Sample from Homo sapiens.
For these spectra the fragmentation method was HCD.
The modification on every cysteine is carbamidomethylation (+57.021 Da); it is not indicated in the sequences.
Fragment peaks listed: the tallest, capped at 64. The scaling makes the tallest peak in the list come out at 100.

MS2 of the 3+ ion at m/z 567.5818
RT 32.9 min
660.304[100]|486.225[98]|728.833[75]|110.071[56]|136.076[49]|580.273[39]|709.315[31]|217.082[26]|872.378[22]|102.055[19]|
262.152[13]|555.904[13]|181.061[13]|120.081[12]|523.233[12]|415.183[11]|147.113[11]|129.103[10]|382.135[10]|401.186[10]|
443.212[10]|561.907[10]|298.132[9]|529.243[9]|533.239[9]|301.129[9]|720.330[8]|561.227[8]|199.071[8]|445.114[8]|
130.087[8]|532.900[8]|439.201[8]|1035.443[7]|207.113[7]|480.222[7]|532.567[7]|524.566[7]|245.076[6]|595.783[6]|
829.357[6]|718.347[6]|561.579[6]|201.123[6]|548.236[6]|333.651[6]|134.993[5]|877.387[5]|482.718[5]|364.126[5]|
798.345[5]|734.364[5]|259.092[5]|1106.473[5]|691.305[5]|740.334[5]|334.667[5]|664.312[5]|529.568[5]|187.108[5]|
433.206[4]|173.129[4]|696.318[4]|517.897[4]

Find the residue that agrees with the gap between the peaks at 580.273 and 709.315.
The residue mass of glutamate (E) is 129.043, which matches the gap of 129.042.

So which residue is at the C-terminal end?
Glutamate [E].

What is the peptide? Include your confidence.
DEHGRAYYEFREE (prob. 0.99)

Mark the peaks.
660.304: y10++, 486.225: y11+++, 728.833: y11++, 110.071: immonium H, 136.076: immonium Y, 580.273: y4, 709.315: y5, 217.082: a2, 872.378: y6, 102.055: immonium E, 120.081: immonium F, 415.183: b7++, 382.135: b3, 561.907: prec-NH3+++, 298.132: b5++, 529.243: y12+++, 1035.443: y7, 245.076: b2, 829.357: b7, 561.579: prec-H2O+++, 333.651: b6++, 364.126: b3-H2O, 259.092: y2-H2O, 1106.473: y8, 691.305: y5-H2O, 433.206: y3